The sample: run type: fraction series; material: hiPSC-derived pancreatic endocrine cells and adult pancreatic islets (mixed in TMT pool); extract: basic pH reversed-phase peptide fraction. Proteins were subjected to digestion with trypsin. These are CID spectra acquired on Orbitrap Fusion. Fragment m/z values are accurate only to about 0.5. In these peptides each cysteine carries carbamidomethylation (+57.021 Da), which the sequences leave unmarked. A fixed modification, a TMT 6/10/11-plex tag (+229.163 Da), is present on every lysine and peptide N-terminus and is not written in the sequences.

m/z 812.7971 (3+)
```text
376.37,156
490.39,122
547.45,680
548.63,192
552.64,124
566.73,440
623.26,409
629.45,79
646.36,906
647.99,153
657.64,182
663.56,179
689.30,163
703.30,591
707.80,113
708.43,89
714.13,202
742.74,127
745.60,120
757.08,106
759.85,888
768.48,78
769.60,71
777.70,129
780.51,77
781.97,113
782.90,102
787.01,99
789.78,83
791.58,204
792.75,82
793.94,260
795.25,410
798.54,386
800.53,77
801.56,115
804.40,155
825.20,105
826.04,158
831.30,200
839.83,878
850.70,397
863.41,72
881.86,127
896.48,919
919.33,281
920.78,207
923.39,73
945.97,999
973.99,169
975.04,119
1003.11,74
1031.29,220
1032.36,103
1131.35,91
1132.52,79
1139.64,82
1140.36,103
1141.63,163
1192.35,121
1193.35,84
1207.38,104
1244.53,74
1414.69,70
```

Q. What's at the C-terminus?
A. Residue: lysine (K).

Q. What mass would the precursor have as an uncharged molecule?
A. Result 2435.369 Da; calc: (m/z − 1.00728) × 3.

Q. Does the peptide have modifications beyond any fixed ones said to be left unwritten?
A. None to report.

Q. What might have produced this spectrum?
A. KMLGNEICLCIVGNK (prob. 99%)

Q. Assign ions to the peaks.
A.
945.97 b12(2+)
896.48 b11(2+)
646.36 y4
759.85 b9(2+)
839.83 b10(2+)
547.45 y3
703.30 b8(2+)
566.73 b6(2+)
623.26 b7(2+)
919.33 y6
1031.29 b14(2+)
548.63 y3 iso1
973.99 b13(2+)
376.37 y1
490.39 y2
629.45 y4-NH3
1244.53 b7

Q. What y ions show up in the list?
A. y1, y2, y3, y4 and y6.

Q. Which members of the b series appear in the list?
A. b6, b7, b8, b9, b10, b11, b12, b13 and b14.